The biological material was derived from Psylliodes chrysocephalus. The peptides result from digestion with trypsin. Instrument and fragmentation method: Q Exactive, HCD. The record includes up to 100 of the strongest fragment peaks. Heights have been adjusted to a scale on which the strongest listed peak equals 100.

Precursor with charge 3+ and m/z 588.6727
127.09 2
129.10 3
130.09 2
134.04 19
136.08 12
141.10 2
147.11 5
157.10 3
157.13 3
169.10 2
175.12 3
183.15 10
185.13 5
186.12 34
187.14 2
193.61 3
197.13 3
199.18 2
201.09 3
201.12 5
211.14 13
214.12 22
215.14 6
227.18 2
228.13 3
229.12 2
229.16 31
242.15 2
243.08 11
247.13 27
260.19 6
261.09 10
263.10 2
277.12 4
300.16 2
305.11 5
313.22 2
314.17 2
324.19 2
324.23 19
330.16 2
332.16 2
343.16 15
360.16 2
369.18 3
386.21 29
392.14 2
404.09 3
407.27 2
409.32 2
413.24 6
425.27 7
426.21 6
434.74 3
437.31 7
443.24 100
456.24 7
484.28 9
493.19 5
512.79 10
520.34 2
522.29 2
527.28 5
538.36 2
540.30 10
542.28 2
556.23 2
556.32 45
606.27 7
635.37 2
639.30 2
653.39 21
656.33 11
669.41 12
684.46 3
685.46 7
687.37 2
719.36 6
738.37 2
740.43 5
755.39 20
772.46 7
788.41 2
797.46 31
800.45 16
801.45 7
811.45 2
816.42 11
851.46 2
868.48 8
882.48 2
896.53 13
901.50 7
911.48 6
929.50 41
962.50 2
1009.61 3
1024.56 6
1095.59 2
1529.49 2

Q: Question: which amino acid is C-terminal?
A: Arginine (R).

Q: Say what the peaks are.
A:
ion	m/z
y1 +R	175.12
y4 +PGG	386.21
y4 2+	193.61
y5 +G	443.24
y6 +L	556.32
y7 +I	669.41
y8 +A	740.43
y9 +G	797.46
y10 +V	896.53
y11 +I	1009.61
b2 +NV	214.12
b3 +E	343.16
b4 +I	456.24
b5 +A	527.28
b6 +E	656.33
b7 +V	755.39
b8 +I	868.48
b10 +VG	1024.56
y4-NH3	369.18
y5-NH3	426.21
b6-NH3	639.30
b7-NH3	738.37
a2	186.12
int. VG-CO	129.10
int. VG	157.10
int. IA-CO	157.13
int. IA	185.13
int. IL-CO	199.18
int. AE	201.09
int. VE-CO	201.12
int. IL	227.18
int. VGA	228.13
int. VE	229.12
int. GAI	242.15
int. AEV	300.16
int. EIA	314.17
int. VEIA	413.24

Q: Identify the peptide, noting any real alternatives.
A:
- NVEIAEVIVGAILGPGGR (prob. 99%)

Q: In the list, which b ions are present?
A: b2, b3, b4, b5, b6, b7, b8 and b10.

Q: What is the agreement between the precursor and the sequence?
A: The theoretical m/z is 588.6720, which gives an error of +1.2 ppm.

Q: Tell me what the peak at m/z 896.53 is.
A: You are looking at y10 at m/z 896.53, which corresponds to the last 10 residues (VGAILGPGGR), charge 1+.